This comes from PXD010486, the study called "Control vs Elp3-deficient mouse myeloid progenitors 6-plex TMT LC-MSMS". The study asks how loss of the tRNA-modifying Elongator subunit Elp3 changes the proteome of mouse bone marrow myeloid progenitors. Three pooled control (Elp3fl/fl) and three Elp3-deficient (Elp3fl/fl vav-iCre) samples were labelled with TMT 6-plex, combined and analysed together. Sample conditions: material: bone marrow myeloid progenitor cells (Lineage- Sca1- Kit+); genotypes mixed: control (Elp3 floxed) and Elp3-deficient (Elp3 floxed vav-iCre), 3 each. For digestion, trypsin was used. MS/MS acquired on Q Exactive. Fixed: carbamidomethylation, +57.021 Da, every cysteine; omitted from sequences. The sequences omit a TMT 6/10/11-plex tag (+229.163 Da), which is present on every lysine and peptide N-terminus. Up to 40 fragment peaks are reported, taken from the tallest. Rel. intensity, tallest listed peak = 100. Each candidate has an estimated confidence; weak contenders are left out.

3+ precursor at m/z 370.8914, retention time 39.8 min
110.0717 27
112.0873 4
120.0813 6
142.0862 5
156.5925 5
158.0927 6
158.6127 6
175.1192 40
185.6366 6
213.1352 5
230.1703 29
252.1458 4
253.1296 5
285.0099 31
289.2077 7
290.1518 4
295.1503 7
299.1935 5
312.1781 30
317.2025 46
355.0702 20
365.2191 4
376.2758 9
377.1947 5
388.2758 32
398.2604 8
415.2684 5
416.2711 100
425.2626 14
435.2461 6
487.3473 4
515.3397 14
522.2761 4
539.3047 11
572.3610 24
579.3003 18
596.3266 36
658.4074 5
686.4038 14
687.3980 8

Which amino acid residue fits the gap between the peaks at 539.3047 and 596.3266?
They sit 57.0219 apart, and that matches glycine (G) (residue mass 57.0215).

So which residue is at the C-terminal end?
R, that is, arginine.

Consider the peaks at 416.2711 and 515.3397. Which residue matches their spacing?
The residue matching the gap of 99.0686 is valine (V), residue mass 99.0684.

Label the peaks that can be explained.
175.1192 is y1 +R, 312.1781 is y2 +H, 156.5925 is y2++, 425.2626 is y3 +L, 213.1352 is y3++, 539.3047 is y4 +N, 596.3266 is y5 +G, 317.2025 is b1 +S, 416.2711 is b2 +V, 515.3397 is b3 +V, 572.3610 is b4 +G, 686.4038 is b5 +N, 158.0927 is y1-NH3, 295.1503 is y2-NH3, 522.2761 is y4-NH3, 579.3003 is y5-NH3, 290.1518 is y5-NH3++, 398.2604 is b2-H2O, 289.2077 is a1, 388.2758 is a2, 487.3473 is a3, 658.4074 is a5, 365.2191 is prec-NH3+++, 110.0717 is imm H, 112.0873 is imm R-NH3, 230.1703 is intact tag

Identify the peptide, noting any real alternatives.
SVVGNLHR
How sure: firm

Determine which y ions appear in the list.
y1, y2, y3, y4 and y5.

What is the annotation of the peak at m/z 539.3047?
m/z 539.3047 is y4: the last 4 residues (NLHR), charge 1+.

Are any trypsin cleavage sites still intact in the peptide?
It has none.

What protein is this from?
28S rRNA (cytosine-C(5))-methyltransferase (Nop2, Q922K7), residues 409 to 416.